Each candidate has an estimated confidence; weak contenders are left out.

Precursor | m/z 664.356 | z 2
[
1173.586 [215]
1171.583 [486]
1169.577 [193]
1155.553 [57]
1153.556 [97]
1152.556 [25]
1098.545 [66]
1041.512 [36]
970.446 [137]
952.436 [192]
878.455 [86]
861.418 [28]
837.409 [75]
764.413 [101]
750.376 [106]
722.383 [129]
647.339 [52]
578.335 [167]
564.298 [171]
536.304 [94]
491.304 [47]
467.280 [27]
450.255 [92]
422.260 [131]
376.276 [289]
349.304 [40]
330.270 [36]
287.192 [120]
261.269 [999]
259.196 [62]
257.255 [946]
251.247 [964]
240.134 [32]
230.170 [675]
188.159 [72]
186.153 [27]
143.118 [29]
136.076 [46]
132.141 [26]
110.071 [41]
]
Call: (+229.16)-GYNWSDK(+229.16)
Confidence: near certain
Alternatives: none in contention
Modified residues: a TMT 6/10/11-plex tag on the N-terminus and a TMT 6/10/11-plex tag on K7
Chemical formula: C55[13C]8H92N12[15N]2O17
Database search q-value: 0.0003
Ion assignments: 136.08 Y immonium, 230.17 intact tag, 259.20 a1, 287.19 b1, 376.28 y1, 422.26 a2, 450.26 b2, 491.30 y2, 536.30 a3, 564.30 b3, 578.34 y3, 722.38 a4, 750.38 b4, 764.41 y4, 837.41 b5, 878.46 y5, 952.44 b6, 1041.51 y6

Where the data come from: Species: Mytilus galloprovincialis. Proteins were subjected to digestion with trypsin. Recorded on LTQ Orbitrap Elite.